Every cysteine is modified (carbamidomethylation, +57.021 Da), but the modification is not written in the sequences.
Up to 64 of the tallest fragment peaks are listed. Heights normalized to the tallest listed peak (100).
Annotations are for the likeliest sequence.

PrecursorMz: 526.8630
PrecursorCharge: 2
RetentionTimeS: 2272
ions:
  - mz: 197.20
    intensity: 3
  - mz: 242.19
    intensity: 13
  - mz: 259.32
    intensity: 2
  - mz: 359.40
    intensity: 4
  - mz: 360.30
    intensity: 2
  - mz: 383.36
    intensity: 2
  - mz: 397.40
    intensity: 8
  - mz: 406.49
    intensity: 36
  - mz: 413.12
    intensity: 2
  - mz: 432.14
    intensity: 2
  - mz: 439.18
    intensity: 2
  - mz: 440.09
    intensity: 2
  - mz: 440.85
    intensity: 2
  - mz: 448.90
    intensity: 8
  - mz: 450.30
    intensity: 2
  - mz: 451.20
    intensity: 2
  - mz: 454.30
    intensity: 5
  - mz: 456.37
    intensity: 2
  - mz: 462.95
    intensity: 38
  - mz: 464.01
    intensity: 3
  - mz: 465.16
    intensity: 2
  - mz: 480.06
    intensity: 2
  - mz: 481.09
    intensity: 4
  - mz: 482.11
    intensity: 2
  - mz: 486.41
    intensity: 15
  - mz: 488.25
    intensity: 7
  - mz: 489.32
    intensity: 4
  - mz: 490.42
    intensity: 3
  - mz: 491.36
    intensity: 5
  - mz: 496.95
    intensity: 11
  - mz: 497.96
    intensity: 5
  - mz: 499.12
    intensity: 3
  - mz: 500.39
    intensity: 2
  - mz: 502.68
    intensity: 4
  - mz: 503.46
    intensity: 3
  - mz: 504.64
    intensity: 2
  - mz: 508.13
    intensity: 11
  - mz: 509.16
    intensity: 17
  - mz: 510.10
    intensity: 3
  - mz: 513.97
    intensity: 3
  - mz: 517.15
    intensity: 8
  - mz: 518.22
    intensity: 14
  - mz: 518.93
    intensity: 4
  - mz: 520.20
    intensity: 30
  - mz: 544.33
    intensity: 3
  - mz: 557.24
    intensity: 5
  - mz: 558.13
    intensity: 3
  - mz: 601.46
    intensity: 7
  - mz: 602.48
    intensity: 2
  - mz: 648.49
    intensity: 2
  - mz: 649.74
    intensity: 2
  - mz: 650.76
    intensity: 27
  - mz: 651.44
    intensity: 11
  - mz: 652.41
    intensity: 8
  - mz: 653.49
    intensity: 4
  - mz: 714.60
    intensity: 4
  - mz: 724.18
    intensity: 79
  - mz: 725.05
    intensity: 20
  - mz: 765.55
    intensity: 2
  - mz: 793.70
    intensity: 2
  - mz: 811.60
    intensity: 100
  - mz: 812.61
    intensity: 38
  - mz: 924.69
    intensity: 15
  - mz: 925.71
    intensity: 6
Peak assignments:
* 242.19 = b2
* 383.36 = y3-H2O
* 406.49 = y7++
* 462.95 = y8++
* 518.22 = precursor-H2O++
* 601.46 = y5
* 602.48 = y5 M+1
* 714.60 = y6
* 765.55 = b7
* 811.60 = y7
* 812.61 = y7 M+1
* 924.69 = y8
* 925.71 = y8 M+1
Candidates, best first:
#1 KLPLTVLLR, probability 0.99
Modifications: none | Matched intensity: 43% | Bond coverage: 5 of 8 | Protein's organism: Staphylococcus aureus | Neutral mass: 1051.711 Da | Stretches of unproven order: T5-L7, L8-R9

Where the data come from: The biological material was derived from Staphylococcus aureus. Recorded for this sample: genotype: wild type; treatment: albumin bait; extract: albumin pull-down. Proteolytic enzyme: trypsin. MS instrument: LTQ Orbitrap Elite | fragmentation: CID. Expect fragment mass errors of up to 0.5 m/z.